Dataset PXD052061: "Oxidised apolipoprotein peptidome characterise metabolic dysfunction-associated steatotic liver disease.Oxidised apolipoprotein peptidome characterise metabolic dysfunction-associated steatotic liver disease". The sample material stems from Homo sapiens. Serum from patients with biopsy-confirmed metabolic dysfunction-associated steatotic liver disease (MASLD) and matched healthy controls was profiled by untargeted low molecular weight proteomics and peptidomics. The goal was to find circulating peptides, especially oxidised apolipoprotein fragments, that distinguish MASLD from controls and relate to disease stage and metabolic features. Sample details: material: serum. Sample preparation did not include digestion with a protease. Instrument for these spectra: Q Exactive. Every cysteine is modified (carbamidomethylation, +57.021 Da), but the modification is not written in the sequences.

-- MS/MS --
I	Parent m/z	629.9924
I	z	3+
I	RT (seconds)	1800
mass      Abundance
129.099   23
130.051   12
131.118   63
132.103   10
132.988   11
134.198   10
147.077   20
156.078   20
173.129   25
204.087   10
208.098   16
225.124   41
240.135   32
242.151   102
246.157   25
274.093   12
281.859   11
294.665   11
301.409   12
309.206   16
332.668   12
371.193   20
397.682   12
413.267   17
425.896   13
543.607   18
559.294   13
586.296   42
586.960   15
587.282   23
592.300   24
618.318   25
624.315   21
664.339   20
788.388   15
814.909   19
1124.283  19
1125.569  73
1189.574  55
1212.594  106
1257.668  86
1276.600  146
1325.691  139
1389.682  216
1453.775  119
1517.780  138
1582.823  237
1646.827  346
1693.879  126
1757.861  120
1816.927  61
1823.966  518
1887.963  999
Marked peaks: 246.157 [y2+], 332.668 [y5++], 1189.574 [y10+], 1276.600 [y11+], 1389.682 [y12+], 1517.780 [y13+], 1646.827 [y14+], 592.300 [y15+++], 242.151 [b2+], 371.193 [b3+], 1125.569 [y10-CH4SO+], 1212.594 [y11-CH4SO+], 1325.691 [y12-CH4SO+], 1453.775 [y13-CH4SO+], 1582.823 [y14-CH4SO+], 814.909 [y14-H2O++], 1757.861 [y15-NH3+], 225.124 [b2-NH3+], 624.315 [precursor-NH3+++], 1887.963 [precursor+]
Ranked matches: {"LQEKLSPLGEEM[Oxidation]RDRA": 0.90}
Modifications: oxidation on M12
Elemental formula: C78H134N24O28S
Matched intensity: 69%
Cleavages seen: 8 of 15
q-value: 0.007